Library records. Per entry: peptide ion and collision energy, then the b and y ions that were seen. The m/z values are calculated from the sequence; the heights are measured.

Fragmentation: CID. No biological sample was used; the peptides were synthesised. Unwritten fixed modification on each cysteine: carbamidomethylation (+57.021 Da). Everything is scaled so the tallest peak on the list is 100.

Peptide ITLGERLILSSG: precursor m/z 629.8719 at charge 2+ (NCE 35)
-----
215.139 [5] <b2>
250.103 [17] <y3>
328.223 [4] <b3>
363.187 [23] <y4>
385.245 [2] <b4>
392.240 [1] <b7++>
437.753 [2] <y8++>
448.782 [6] <b8++>
466.264 [2] <y9++>
476.271 [10] <y5>
505.324 [13] <b9++>
514.287 [8] <b5>
522.806 [14] <y10++>
548.840 [18] <b10++>
573.330 [8] <y11++>
589.356 [3] <y6>
592.356 [16] <b11++>
670.388 [6] <b6>
745.457 [5] <y7>
783.472 [17] <b7>
874.499 [2] <y8>
896.556 [100] <b8>
931.521 [13] <y9>
1009.640 [95] <b9>
1044.605 [16] <y10>
1096.672 [15] <b10>
1145.652 [2] <y11>
-----

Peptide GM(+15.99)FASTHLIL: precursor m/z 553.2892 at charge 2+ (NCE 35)
-----
205.064 [3] <b2>
245.186 [2] <y2>
352.133 [2] <b3>
423.170 [4] <b4>
431.200 [8] <b8++>
487.742 [100] <b9++>
495.329 [1] <y4>
510.202 [1] <b5>
524.778 [3] <y9++>
596.377 [1] <y5>
683.409 [5] <y6>
748.308 [1] <b7>
754.446 [4] <y7>
861.392 [12] <b8>
901.514 [7] <y8>
974.476 [20] <b9>
-----

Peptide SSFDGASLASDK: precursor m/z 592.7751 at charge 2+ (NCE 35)
-----
175.071 [8] <b2>
262.140 [10] <y2>
310.666 [2] <y6++>
322.140 [5] <b3>
346.185 [2] <y7++>
349.172 [42] <y3>
374.695 [6] <y8++>
420.209 [42] <y4>
432.209 [3] <y9++>
437.167 [36] <b4>
494.188 [15] <b5>
505.743 [100] <y10++>
533.293 [24] <y5>
549.259 [19] <y11++>
565.225 [42] <b6>
620.325 [88] <y6>
652.257 [9] <b7>
691.362 [26] <y7>
748.384 [96] <y8>
765.341 [14] <b8>
836.378 [18] <b9>
863.411 [87] <y9>
923.411 [7] <b10>
1010.479 [58] <y10>
1038.438 [7] <b11>
1097.511 [2] <y11>
-----

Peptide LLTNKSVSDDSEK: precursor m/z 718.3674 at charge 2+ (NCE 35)
-----
227.175 [3] <b2>
276.155 [1] <y2>
328.223 [3] <b3>
363.187 [7] <y3>
478.214 [13] <y4>
497.738 [1] <y9++>
554.759 [11] <y10++>
570.361 [15] <b5>
593.241 [10] <y5>
605.283 [100] <y11++>
645.315 [2] <b12++>
657.393 [9] <b6>
661.825 [51] <y12++>
680.273 [36] <y6>
756.461 [12] <b7>
779.342 [16] <y7>
843.493 [6] <b8>
866.374 [55] <y8>
958.520 [6] <b9>
1073.547 [6] <b10>
1108.512 [9] <y10>
1160.579 [2] <b11>
1209.559 [13] <y11>
1289.622 [4] <b12>
-----

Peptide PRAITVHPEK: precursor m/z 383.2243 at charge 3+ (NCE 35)
-----
147.113 [14] <y1>
187.108 [2] <y3++>
219.645 [2] <b4++>
254.161 [3] <b2>
255.637 [38] <y4++>
270.169 [8] <b5++>
276.155 [3] <y2>
305.171 [5] <y5++>
319.703 [3] <b6++>
325.198 [9] <b3>
355.695 [11] <y6++>
373.208 [100] <y3>
388.232 [20] <b7++>
436.759 [4] <b8++>
438.282 [12] <b4>
447.756 [2] <y8++>
501.280 [94] <b9++>
510.267 [97] <y4>
525.806 [1] <y9++>
539.330 [19] <b5>
609.336 [6] <y5>
638.398 [70] <b6>
710.383 [4] <y6>
775.457 [13] <b7>
-----

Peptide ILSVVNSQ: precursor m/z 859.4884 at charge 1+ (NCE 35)
-----
314.207 [5] <b3>
348.151 [21] <y3>
413.276 [14] <b4>
447.220 [69] <y4>
512.344 [83] <b5>
546.288 [33] <y5>
626.387 [73] <b6>
633.320 [67] <y6>
713.419 [100] <b7>
746.404 [8] <y7>
-----

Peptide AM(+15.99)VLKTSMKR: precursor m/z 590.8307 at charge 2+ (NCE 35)
-----
175.119 [11] <y1>
219.080 [15] <b2>
280.167 [1] <b5++>
318.148 [12] <b3>
330.691 [1] <b6++>
374.207 [21] <b7++>
431.232 [8] <b4>
432.260 [3] <y7++>
434.254 [4] <y3>
481.794 [100] <y8++>
503.775 [12] <b9++>
521.286 [3] <y4>
555.312 [6] <y9++>
559.327 [35] <b5>
622.334 [16] <y5>
747.407 [23] <b7>
750.429 [2] <y6>
863.513 [24] <y7>
878.447 [2] <b8>
962.582 [20] <y8>
1006.542 [9] <b9>
-----

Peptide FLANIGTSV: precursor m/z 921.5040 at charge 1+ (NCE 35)
-----
261.160 [1] <b2>
332.197 [2] <b3>
363.187 [2] <y4>
446.240 [21] <b4>
476.271 [24] <y5>
559.324 [100] <b5>
590.314 [32] <y6>
616.345 [14] <b6>
661.352 [26] <y7>
717.393 [34] <b7>
804.425 [32] <b8>
-----

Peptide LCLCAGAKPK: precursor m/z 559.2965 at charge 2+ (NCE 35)
-----
244.166 [28] <y2>
274.122 [42] <b2>
366.197 [3] <y7++>
372.261 [15] <y3>
387.206 [18] <b3>
422.739 [12] <y8++>
437.717 [6] <b8++>
443.298 [9] <y4>
486.244 [6] <b9++>
500.319 [37] <y5>
502.754 [100] <y9++>
547.237 [20] <b4>
571.356 [25] <y6>
618.274 [7] <b5>
675.295 [8] <b6>
731.387 [64] <y7>
746.332 [22] <b7>
844.471 [93] <y8>
874.427 [16] <b8>
971.480 [15] <b9>
1004.502 [3] <y9>
-----

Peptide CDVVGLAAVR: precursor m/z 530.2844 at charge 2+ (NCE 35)
-----
175.119 [5] <y1>
274.187 [7] <y2>
276.065 [18] <b2>
343.221 [1] <y7++>
345.224 [14] <y3>
375.133 [64] <b3>
392.756 [3] <y8++>
416.262 [31] <y4>
450.269 [2] <y9++>
474.202 [49] <b4>
586.367 [100] <y6>
644.307 [12] <b6>
685.436 [67] <y7>
715.344 [10] <b7>
784.504 [21] <y8>
786.381 [6] <b8>
885.450 [6] <b9>
899.531 [1] <y9>
-----

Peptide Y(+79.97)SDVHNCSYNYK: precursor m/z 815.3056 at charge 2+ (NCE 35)
-----
310.176 [16] <y2>
331.069 [38] <b2>
417.676 [2] <y6++>
424.219 [10] <y3>
446.096 [7] <b3>
522.168 [4] <b8++>
543.227 [30] <y8++>
545.164 [6] <b4>
587.282 [15] <y4>
592.761 [56] <y9++>
603.700 [7] <b9++>
650.275 [33] <y10++>
660.721 [5] <b10++>
674.314 [22] <y5>
682.223 [49] <b5>
693.791 [10] <y11++>
742.253 [16] <b11++>
796.266 [50] <b6>
834.345 [32] <y6>
948.388 [100] <y7>
956.297 [20] <b7>
1043.329 [4] <b8>
1085.447 [68] <y8>
1184.515 [8] <y9>
1206.392 [6] <b9>
1320.435 [31] <b10>
1386.574 [1] <y11>
1483.498 [22] <b11>
-----